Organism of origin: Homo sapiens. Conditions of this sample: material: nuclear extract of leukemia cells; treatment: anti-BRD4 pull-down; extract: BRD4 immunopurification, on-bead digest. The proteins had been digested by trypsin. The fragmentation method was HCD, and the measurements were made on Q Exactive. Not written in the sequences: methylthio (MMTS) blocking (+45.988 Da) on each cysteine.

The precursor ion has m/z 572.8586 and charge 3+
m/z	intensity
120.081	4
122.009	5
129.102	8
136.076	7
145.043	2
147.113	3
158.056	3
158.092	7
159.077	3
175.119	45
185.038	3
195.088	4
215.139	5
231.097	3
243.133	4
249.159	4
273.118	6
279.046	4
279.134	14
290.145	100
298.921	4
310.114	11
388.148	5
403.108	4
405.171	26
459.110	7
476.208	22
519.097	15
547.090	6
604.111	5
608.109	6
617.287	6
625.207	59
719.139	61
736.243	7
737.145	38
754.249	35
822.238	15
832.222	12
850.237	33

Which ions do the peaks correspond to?
y1+ +R = 175.119; y2+ +D = 290.145; y3+ +D = 405.171; y4+ +A = 476.208; y5+ +C = 625.207; y6+ +E = 754.249; b2+ +EC = 279.046; b6+ = 737.145; b7+ +L = 850.237; y1-NH3+ = 158.092; y2-NH3+ = 273.118; y3-NH3+ = 388.148; y6-H2O+ = 736.243; b4-H2O+ = 547.090; b5-H2O+ = 604.111; b6-H2O+ = 719.139; b7-H2O+ = 832.222; a7+ = 822.238; internal HG = 195.088; internal LE-CO = 215.139; internal LE = 243.133; internal HGD = 310.114; internal CHGD = 459.110

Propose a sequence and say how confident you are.
ECCHGDLLECADDR
Certainty: 0.99

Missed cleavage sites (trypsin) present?
No missed sites.

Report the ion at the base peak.
That peak, m/z 290.145, is y2+: the last 2 residues (DR), charge 1+.